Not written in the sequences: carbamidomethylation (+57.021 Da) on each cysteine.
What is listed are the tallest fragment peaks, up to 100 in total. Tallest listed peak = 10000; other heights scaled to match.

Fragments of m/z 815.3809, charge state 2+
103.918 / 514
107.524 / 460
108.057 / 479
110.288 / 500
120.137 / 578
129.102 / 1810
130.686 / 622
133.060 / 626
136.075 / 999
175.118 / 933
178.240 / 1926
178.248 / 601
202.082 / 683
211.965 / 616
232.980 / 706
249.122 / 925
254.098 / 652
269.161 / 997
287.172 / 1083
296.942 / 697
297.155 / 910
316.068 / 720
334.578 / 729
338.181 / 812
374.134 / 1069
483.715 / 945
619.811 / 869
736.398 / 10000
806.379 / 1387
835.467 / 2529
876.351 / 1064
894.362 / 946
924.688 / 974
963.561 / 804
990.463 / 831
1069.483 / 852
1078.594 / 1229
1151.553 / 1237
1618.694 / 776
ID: EFDCDKVPTTVYR [0.99]
Modified residues: only the fixed ones
Formula: C71H108N18O24S
Mass error: -2.0 ppm
Explained intensity: 52%
Bond coverage: 7 of 12
Precursor neutral mass: 1628.747 Da
Order not shown by the fragments: E1-D3, P8-V11
Explained peaks:
| m/z | ion |
|---|---|
| 175.118 | y1 +R |
| 338.181 | y2 +Y |
| 736.398 | y6 |
| 835.467 | y7 +V |
| 963.561 | y8 +K |
| 1078.594 | y9 +D |
| 619.811 | y10^2 +C |
| 894.362 | b7 |
| 374.134 | b3-H2O |
| 876.351 | b7-H2O |
| 249.122 | a2 |
| 806.379 | precursor-H2O^2 |
| 136.075 | imm. Y |

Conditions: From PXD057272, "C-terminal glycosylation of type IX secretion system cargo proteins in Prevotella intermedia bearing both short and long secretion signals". Material from Prevotella intermedia ATCC 25611 = DSM 20706 was analysed. Recorded for this sample: strain: ATCC 25611; medium: brain-heart infusion and tryptic soy broth with hemin, vitamin K and cysteine; time: 24 h growth. Cleaved with trypsin. The peptide ions were fragmented by HCD; the mass spectrometer was Orbitrap Fusion Lumos.